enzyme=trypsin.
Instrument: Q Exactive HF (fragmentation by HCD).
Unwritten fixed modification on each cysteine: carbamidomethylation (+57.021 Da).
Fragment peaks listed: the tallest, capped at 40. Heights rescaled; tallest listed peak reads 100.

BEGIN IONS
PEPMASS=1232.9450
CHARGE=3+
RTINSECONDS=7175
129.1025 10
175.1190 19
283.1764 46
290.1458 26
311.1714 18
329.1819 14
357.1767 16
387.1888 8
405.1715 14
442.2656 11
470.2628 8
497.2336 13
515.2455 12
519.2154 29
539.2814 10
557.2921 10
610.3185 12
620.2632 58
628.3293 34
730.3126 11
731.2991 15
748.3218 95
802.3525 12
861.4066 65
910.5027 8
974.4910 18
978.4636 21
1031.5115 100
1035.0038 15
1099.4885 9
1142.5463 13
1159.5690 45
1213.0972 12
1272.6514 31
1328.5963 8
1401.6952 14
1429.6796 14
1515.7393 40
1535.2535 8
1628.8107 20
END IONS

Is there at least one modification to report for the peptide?
No, nothing to report.

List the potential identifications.
1. GLSALDAPGKPFCDPEATGALINELQGLIQTNDDR - 99%

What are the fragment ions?
175.1190,y1
290.1458,y2
405.1715,y3
519.2154,y4
620.2632,y5
748.3218,y6
861.4066,y7
974.4910,y8
1031.5115,y9
1159.5690,y10
1272.6514,y11
1401.6952,y12
1515.7393,y13
1628.8107,y14
1535.2535,y28^2
329.1819,b4
442.2656,b5
557.2921,b6
628.3293,b7
910.5027,b10
1429.6796,b14
978.4636,b20^2
1035.0038,b21^2
1213.0972,b24^2
730.3126,y6-H2O
731.2991,y6-NH3
1142.5463,y10-NH3
311.1714,b4-H2O
539.2814,b6-H2O
610.3185,b7-H2O
283.1764,PGK internal
357.1767,INE internal
387.1888,SALD internal
470.2628,LINE internal